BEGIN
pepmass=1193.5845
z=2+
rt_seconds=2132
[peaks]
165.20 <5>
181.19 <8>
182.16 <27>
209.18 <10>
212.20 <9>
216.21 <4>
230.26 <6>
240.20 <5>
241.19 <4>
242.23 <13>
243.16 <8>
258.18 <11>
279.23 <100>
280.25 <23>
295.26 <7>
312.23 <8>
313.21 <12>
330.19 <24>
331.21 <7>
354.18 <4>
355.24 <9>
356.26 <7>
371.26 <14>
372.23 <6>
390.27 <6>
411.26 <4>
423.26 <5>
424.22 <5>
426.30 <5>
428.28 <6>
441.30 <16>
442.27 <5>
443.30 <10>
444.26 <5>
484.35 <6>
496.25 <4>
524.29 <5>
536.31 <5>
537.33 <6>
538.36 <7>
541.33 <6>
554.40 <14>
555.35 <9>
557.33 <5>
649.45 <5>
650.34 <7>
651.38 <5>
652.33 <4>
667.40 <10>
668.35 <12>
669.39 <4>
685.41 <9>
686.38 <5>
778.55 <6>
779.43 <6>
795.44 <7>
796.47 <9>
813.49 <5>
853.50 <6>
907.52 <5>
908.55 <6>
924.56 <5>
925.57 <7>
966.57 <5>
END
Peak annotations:
- y1, 182.16
- y2, 279.23
- b3-H2O, 312.23
- b3-NH3, 313.21
- b3, 330.19
- y3-H2O, 390.27
- b4-NH3, 426.30
- b4, 443.30
- y4, 536.31
- b5, 557.33
- y5, 649.45
- b6-H2O, 667.40
- b6-NH3, 668.35
- b6-NH3+i, 669.39
- b6, 685.41
- b6+i, 686.38
- b7-H2O, 795.44
- b7-NH3, 796.47
- b7, 813.49
- b8-NH3, 853.50
- b9-NH3, 966.57
Candidates:
1. NSQINQQGISNPNTQILQEPY	highly likely, 90%
Mods: none
Theoretical neutral mass: 2385.1561 Da
Backbone bonds with an ion: 9 of 20
Measured neutral mass: 2385.154 Da

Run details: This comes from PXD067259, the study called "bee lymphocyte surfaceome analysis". Derived from Apis mellifera. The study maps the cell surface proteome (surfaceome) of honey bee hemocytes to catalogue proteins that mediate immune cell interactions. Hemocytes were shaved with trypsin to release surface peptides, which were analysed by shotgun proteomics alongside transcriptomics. Sample details: material: hemocytes; extract: cell-surface tryptic shaving peptides. Cleavage enzyme: trypsin. Tandem mass spectra were obtained on Orbitrap Exploris 240 by means of HCD fragmentation. The fragment scans are low resolution (about ±0.5 m/z).